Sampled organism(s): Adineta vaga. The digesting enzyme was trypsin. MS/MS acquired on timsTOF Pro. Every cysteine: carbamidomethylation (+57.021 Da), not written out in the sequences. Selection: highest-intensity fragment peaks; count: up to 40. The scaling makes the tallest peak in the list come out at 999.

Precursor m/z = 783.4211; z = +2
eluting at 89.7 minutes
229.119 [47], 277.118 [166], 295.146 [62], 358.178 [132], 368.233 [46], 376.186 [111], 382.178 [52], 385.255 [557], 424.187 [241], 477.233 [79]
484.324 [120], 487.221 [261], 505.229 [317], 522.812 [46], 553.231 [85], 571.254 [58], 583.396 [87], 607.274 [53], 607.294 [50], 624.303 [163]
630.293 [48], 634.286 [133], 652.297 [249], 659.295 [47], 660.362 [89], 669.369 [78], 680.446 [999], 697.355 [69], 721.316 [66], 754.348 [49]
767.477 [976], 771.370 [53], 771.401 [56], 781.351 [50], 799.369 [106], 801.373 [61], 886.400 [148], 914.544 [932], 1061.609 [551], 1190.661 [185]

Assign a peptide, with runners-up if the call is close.
EVFEFFSPVVPIR, 0.99

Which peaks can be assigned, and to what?
229.119 b2, 277.118 internal-FE, 295.146 internal-FF, 358.178 b3-H2O, 368.233 y3-NH3, 376.186 b3, 382.178 internal-FFS, 385.255 y3, 424.187 internal-FEF, 477.233 a4, 484.324 y4, 487.221 b4-H2O, 505.229 b4, 571.254 internal-FEFF, 583.396 y5, 624.303 a5, 634.286 b5-H2O, 652.297 b5, 660.362 y11-H2O++, 669.369 y11++, 680.446 y6, 767.477 y7, 771.370 a6, 781.351 b6-H2O, 799.369 b6, 886.400 b7, 914.544 y8, 1061.609 y9, 1190.661 y10